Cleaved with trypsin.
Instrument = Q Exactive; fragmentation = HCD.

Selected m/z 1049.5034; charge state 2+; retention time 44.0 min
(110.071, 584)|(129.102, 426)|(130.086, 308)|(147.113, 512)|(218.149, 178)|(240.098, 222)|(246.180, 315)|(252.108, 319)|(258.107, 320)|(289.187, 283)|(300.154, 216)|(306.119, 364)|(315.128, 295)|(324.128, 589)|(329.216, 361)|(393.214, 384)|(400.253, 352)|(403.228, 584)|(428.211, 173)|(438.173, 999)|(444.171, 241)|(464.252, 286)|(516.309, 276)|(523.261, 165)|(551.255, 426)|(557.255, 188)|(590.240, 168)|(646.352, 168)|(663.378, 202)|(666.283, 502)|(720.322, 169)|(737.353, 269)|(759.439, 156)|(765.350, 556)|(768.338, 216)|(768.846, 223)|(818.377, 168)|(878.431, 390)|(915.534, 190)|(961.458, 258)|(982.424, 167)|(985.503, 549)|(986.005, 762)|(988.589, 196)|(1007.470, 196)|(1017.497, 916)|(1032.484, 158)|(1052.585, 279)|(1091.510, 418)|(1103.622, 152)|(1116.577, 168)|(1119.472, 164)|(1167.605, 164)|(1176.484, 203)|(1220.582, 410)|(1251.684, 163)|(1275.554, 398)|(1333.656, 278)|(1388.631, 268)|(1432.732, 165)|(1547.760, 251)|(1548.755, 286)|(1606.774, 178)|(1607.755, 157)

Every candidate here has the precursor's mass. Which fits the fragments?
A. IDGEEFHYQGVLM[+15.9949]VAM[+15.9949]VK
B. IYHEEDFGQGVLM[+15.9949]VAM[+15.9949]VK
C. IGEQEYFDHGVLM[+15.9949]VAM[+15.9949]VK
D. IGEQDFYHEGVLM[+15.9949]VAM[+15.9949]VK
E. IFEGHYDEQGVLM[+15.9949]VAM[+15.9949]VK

Best fit: C

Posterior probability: 0.99
Assignments:
147.113: y1
246.180: y2
393.214: y3
464.252: y4
1116.577: y10
300.154: b3
428.211: b4
557.255: b5
720.322: b6
982.424: b8
1119.472: b9
1176.484: b10
1275.554: b11
1388.631: b12
768.338: b13++
129.102: y1-H2O
130.086: y1-NH3
329.216: y3-CH4SO
400.253: y4-CH4SO
646.352: y6-CH4SO
759.439: y7-CH4SO
915.534: y9-CH4SO
1052.585: y10-CH4SO
1167.605: y11-CH4SO
1017.497: prec-CH4SO++
315.128: int(GEQ)
444.171: int(GEQE)
110.071: imm H
768.846: b13++ 13C